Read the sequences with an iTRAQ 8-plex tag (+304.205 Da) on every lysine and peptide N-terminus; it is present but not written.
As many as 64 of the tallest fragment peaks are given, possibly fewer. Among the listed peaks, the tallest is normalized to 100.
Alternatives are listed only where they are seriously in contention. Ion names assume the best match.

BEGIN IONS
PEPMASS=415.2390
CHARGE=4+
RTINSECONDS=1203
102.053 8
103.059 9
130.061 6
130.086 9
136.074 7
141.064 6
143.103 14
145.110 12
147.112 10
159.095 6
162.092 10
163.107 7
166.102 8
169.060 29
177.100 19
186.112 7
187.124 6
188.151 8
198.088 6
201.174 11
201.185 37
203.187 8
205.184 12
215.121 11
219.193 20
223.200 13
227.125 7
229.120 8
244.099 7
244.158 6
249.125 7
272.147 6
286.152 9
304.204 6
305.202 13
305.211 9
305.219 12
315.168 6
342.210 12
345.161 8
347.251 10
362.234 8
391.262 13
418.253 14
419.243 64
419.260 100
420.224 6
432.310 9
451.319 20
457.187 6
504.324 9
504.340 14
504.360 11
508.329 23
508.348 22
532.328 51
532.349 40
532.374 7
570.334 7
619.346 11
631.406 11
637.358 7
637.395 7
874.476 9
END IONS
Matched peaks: E immonium = 102.05; internal EGG = 244.10; tag ion = 305.22; internal IVE = 342.21; a1 = 391.26; b1 = 419.26; y1 = 451.32; a2 = 504.34; y2 = 508.35; b2 = 532.35; b3 = 631.41; y3 = 637.40; b6 = 874.48
Best match: NIVEGGFEGK (secure, 99%)
Modified residues: only the fixed ones
Chemical formula: C60[13C]14H120N18[15N]2O22
Explained intensity: 31%
From protein: acetate--CoA ligase (ADP-forming) (TEU_02225, A0A097QS00)
Protein's organism: Thermococcus eurythermalis
Residues the ladder does not order: E4-G6

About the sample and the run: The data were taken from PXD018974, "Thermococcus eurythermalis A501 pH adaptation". The sample originates from Thermococcus eurythermalis. Experimental condition: strain: A501; material: cells; medium: Thermococcales rich medium; time: mid-exponential phase; mixed conditions: pH 4, pH 7 (control), pH 9; genome: CP008887-CP008888. Peptides were generated by digestion with trypsin. Mass spectrometer used: TripleTOF 5600.